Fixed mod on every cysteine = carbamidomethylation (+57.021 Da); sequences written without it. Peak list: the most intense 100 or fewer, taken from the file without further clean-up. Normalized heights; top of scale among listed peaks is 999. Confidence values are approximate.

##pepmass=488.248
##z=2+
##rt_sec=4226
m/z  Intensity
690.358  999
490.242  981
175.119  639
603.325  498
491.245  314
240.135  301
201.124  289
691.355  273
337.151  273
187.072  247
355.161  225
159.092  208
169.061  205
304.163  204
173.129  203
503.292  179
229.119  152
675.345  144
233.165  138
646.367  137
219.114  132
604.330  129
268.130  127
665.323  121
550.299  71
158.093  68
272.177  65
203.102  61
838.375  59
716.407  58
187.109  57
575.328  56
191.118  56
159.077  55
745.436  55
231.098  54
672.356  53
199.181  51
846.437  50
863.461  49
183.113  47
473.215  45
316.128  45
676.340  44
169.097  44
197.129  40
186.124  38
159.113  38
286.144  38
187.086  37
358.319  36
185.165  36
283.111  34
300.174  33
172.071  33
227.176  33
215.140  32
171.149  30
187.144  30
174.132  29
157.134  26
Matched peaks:
mz,ion
175.12,y1 +R
304.16,y2 +E
490.24,y3 +W
603.33,y4 +L
690.36,y5 +S
187.07,b2 +EG
286.14,b3 +V
158.09,y1-NH3
473.22,y3-NH3
169.06,b2-H2O
268.13,b3-H2O
355.16,b4-H2O
159.08,a2
159.11,int. VS-CO
169.10,int. VS-H2O
173.13,int. SL-CO
183.11,int. SL-H2O
187.11,int. VS
201.12,int. SL
272.18,int. LW-CO
300.17,int. LW
316.13,int. WE
159.09,immonium W
174.13,int. SL-CO 13C
491.25,y3 13C
604.33,y4 13C
691.36,y5 13C
Likeliest peptide: EGVSLWER
Estimated confidence: 99%
PTMs: none | Calculated mass: 974.4821 Da | Bond coverage: 6 of 7 | Residues whose order the peaks leave open: E1-G2

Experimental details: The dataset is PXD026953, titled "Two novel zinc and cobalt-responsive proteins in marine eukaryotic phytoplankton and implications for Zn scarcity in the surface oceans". The study asks how marine diatoms respond at the proteome level to scarce zinc and cobalt, and identifies two Zn/Co responsive proteins (ZCRP-A and ZCRP-B). In this dataset, Thalassiosira pseudonana cultures grown with added zinc (no cobalt) or with a range of added cobalt (no zinc) were analysed by label-free global proteomics. Recorded for this sample: organism: Thalassiosira pseudonana; strain: CCMP1335; material: whole cells; treatment: cobalt added (no zinc); time: log phase; medium: EDTA-buffered trace metal seawater medium. The proteins underwent trypsin digestion. The instrument used was Q Exactive.